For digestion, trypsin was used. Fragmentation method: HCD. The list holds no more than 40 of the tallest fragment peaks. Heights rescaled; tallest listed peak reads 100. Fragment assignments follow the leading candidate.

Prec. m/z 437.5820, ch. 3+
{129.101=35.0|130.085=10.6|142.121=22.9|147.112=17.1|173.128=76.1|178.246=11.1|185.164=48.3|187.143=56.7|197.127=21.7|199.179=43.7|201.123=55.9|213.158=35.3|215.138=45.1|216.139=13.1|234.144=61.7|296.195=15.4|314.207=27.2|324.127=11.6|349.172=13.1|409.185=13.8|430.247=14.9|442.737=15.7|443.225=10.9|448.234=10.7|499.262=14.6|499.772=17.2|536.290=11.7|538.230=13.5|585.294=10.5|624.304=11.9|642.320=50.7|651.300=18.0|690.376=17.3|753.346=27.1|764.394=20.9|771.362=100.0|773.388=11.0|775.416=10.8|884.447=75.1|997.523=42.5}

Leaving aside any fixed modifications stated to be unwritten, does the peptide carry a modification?
None to report.

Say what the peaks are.
147.112 [y1], 234.144 [y2], 349.172 [y3], 448.234 [y4], 585.294 [y5], 642.320 [y6], 771.362 [y7], 884.447 [y8], 997.523 [y9], 499.262 [y9++], 215.138 [b2], 314.207 [b3], 129.101 [y1-H2O], 130.085 [y1-NH3], 624.304 [y6-H2O], 753.346 [y7-H2O], 197.127 [b2-H2O], 296.195 [b3-H2O], 187.143 [a2], 173.128 [internal-TV-CO], 185.164 [internal-VL-CO], 201.123 [internal-TV], 213.158 [internal-VL], 324.127 [internal-EGH], 409.185 [internal-GHVD], 216.139 [b2 isotope]

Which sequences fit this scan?
ITVLIEGHVDSK
Estimated confidence: very high

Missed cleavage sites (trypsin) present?
There are none.

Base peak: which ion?
At m/z 771.362 the ion is y7, which denotes the last 7 residues (EGHVDSK), charge 1+.